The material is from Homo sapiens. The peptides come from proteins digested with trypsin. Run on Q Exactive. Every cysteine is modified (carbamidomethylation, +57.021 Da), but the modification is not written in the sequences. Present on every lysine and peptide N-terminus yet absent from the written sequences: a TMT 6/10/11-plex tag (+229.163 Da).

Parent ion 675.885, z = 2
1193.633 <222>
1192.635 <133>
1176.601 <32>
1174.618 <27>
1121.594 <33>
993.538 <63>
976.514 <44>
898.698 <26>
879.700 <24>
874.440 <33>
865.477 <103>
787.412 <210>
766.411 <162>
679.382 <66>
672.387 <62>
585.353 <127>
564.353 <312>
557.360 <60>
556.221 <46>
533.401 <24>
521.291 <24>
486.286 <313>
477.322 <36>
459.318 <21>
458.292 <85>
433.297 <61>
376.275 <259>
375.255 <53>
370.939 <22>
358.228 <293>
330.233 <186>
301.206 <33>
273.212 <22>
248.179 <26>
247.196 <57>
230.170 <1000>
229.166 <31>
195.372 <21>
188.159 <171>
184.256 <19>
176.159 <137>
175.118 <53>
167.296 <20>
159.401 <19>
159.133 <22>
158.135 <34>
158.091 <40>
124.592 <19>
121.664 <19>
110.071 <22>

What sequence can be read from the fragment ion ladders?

The precursor ion at m/z 675.885 carries charge 2+, so its neutral mass is 1349.755 Da.

y series (read from the C-terminus; start 19.018, water plus a proton):
y1 376.275: +357.257 = K(+229.16)
y2 477.322: +101.047 = T
y3 564.353: +87.031 = S
y4 679.382: +115.029 = D
y5 766.411: +87.029 = S
y6 865.477: +99.066 = V
y7 993.538: +128.061 = Q
What is left from the last y ion to MH+: 357.22 = Q with the terminal +229.16

Start at 1.007 (a proton) and follow the b series from the N-terminus:
b1 358.228: +357.221 = Q with the terminal +229.16
b2 486.286: +128.058 = Q
b3 585.353: +99.067 = V
b4 672.387: +87.034 = S
b5 787.412: +115.025 = D
b6 874.440: +87.028 = S
From the last b ion to the whole peptide (MH+ - H2O): 458.31 = perhaps K(+229.16) + T (order unknown)

The peptide that matches is QQVSDSTK, with a calculated mass of 1349.756 Da.

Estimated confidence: 0.99
Assignments:
230.17,intact tag
486.29,b2
564.35,y3
358.23,b1
376.28,y1
787.41,b5
330.23,a1
766.41,y5
585.35,b3
865.48,y6
458.29,a2
679.38,y4
993.54,y7
672.39,b4
557.36,a3
976.51,y7-NH3
477.32,y2
874.44,b6